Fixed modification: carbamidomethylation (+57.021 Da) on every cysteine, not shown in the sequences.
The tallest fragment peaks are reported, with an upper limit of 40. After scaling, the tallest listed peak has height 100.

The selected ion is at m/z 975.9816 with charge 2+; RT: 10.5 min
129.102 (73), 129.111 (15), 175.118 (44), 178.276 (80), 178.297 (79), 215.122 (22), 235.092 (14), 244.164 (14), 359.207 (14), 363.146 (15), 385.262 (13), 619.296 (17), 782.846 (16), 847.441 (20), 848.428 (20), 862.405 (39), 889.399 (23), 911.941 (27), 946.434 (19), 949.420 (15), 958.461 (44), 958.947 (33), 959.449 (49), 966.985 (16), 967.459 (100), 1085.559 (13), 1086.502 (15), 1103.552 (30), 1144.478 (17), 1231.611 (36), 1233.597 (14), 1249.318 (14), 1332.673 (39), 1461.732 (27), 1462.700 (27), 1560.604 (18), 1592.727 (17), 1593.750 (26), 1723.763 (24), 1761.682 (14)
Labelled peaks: y(7) = 847.44, y(9) +QQ = 1103.55, y(10) +Q = 1231.61, y(11) +T = 1332.67, y(12) +E = 1461.73, y(13) +M = 1592.73, y(14) +M = 1723.76, y(14)²⁺ = 862.41, y(15)²⁺ +V = 911.94, b(3) +KVM = 359.21, b(5) +ME = 619.30, y(1)-H2O = 129.10, y(3)-NH3 = 385.26, y(9)-H2O = 1085.56, b(8)-H2O = 958.46, b(8)-NH3 = 959.45, b(9)-H2O = 1086.50, parent-H2O²⁺ = 966.99, parent-NH3²⁺ = 967.46, imm. R = 129.11
Proposed peptide: KVMMETQQQEMANVRK
Conf.: 0.99
Mass error: +0.1 ppm
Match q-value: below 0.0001
Source protein: Synaptonemal complex protein 3 (Sycp3, P70281)
Neutral mass: 1949.949 Da
Order not shown by the fragments: E10-K16

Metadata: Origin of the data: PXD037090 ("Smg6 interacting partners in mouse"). Species sampled: Mus musculus. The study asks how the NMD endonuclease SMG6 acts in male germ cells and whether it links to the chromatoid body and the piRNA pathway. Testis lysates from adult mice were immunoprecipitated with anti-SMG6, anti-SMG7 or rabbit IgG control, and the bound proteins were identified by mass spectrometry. Recorded for this sample: material: chromatoid body from testis; genotype: control (Smg6 floxed, Ngn3-Cre negative); extract: DDX4 immunoprecipitation (chromatoid body isolation). For digestion, trypsin was used. The mass spectrometer used was LTQ Orbitrap Elite, with HCD as the fragmentation method.